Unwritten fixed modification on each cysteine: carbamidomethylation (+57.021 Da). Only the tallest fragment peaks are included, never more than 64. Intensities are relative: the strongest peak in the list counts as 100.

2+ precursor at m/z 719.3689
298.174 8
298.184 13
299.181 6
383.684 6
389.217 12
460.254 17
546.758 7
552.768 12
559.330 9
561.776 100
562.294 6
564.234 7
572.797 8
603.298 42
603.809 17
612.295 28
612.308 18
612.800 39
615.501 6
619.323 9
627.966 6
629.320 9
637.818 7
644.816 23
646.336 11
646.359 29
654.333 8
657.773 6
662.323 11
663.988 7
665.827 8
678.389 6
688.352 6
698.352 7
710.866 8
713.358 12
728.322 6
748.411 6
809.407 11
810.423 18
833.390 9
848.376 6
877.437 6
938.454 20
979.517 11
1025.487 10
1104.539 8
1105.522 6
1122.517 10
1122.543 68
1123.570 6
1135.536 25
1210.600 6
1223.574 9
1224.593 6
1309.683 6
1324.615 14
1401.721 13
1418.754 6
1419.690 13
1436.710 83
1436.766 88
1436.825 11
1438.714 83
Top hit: ITTPSQ(deam)YSVAANGK (confident, 99%)
Monoisotopic mass: 1436.7147 Da | Mass error: +5.9 ppm | Intensity explained: 42% | Bond coverage: 10 of 13 | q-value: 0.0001 | Protein: Aminopeptidase N (D1632_13225, A0A3M7L965) | Organism: Chryseobacterium nematophagum | Observed mass: 1436.723 Da | Order not shown by the fragments: A11-K14
Fragment ions: 298.174 b3-H2O; 389.217 y4; 460.254 y5; 552.768 y11-H2O 2+; 559.330 y6; 561.776 y11 2+; 564.234 int PSQ(deam)YS; 603.298 y12-H2O 2+; 612.295 y12 2+; 612.800 y12 2+ iso1; 629.320 b6; 646.359 y7; 809.407 y8; 938.454 y9; 1025.487 y10; 1104.539 y11-H2O; 1105.522 y11-NH3; 1122.543 y11; 1223.574 y12; 1324.615 y13

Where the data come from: The sample under study is from Chryseobacterium nematophagum. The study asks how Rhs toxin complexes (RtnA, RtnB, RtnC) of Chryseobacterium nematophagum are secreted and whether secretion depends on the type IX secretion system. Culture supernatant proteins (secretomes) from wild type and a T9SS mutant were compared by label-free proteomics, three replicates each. Experimental condition: material: culture supernatant (secreted proteins); genotype: wild type; time: overnight culture; extract: TCA precipitation. Proteins were proteolysed with trypsin. Note that the instrument was timsTOF HT.